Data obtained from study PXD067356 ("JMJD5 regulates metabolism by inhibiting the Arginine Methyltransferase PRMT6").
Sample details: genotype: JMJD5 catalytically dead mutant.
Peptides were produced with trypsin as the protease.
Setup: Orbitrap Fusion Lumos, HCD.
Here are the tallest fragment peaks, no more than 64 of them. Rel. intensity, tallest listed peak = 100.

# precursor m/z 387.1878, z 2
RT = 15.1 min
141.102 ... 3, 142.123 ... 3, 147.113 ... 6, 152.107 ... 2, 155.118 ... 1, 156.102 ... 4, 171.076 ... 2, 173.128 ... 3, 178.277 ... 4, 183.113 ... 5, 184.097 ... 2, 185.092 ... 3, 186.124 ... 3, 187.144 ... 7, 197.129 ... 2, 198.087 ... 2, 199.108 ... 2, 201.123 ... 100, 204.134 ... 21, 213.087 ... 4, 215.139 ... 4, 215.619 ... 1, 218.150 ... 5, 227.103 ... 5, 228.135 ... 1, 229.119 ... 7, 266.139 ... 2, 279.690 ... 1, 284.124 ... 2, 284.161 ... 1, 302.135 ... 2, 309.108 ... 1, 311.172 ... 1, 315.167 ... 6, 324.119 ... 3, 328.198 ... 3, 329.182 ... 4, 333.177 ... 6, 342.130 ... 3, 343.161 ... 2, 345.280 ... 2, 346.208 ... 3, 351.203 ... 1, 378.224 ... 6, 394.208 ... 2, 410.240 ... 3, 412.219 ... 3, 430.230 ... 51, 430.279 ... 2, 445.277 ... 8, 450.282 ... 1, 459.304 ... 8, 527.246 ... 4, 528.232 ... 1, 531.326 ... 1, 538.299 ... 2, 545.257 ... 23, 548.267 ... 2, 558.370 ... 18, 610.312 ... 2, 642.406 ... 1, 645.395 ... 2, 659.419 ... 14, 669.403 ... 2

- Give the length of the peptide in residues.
  Residue count: 7.

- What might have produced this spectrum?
  DIDPEGK
Chance of being right: 0.99

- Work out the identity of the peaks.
  y1 = 147.113 | int(DP-28) = 185.092 | y2-18 = 186.124 | int(PE-28) = 199.108 | a2 = 201.123 | y2 = 204.134 | int(DP) = 213.087 | y4(2+) = 215.619 | int(PE) = 227.103 | b2 = 229.119 | int(PEG) = 284.124 | y3-18 = 315.167 | int(DPE-18) = 324.119 | y3 = 333.177 | int(DPE) = 342.130 | y4-18 = 412.219 | y4 = 430.230 | y5-18 = 527.246 | y5-17 = 528.232 | y5 = 545.257

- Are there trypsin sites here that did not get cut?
  There are none.

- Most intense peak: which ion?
  The ion a2 accounts for m/z 201.123: the first 2 residues (DI), charge 1+, minus CO.

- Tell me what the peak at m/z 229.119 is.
  The signal at m/z 229.119 is annotated b2: the first 2 residues (DI), charge 1+.